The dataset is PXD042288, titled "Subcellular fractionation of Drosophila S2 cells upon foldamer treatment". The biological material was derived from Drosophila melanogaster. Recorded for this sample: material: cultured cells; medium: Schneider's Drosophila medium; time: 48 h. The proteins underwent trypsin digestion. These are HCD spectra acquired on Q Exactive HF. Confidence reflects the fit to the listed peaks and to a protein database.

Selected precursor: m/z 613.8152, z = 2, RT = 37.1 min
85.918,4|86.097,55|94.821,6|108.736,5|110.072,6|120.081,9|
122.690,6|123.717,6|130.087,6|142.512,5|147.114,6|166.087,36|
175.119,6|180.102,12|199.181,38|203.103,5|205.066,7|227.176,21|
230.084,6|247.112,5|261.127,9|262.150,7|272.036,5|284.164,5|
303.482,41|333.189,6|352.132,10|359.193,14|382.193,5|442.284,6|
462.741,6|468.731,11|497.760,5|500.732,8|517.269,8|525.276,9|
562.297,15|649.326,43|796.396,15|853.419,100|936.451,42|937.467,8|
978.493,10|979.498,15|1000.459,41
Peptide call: ILM[+15.9949]GFSTQASR, 99%
Elemental formula: C52H87N15O17S; Mass error: +2.7 ppm; Bond coverage: 8 of 10; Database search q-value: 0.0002; Taxon: Drosophila melanogaster; Observed mass: 1225.616 Da; Order taken from the database: T7-Q8
Fragment annotation:
85.918,4 ?|86.097,55 L/I immonium|94.821,6 ?|108.736,5 ?|110.072,6 ?|120.081,9 F immonium|
122.690,6 ?|123.717,6 ?|130.087,6 ?|142.512,5 ?|147.114,6 ?|166.087,36 ?|
175.119,6 y(1)|180.102,12 ?|199.181,38 a(2)|203.103,5 ?|205.066,7 M[+15.9949]G internal|227.176,21 b(2)|
230.084,6 ?|247.112,5 ?|261.127,9 LM[+15.9949] internal|262.150,7 y(2)|272.036,5 ?|284.164,5 ?|
303.482,41 ?|333.189,6 y(3)|352.132,10 M[+15.9949]GF internal|359.193,14 ?|382.193,5 ?|442.284,6 ?|
462.741,6 ?|468.731,11 y(9)-CH4SO 2+|497.760,5 ?|500.732,8 y(9) 2+|517.269,8 ?|525.276,9 ?|
562.297,15 y(5)|649.326,43 y(6)|796.396,15 y(7)|853.419,100 y(8)|936.451,42 y(9)-CH4SO|937.467,8 ?|
978.493,10 ?|979.498,15 ?|1000.459,41 y(9)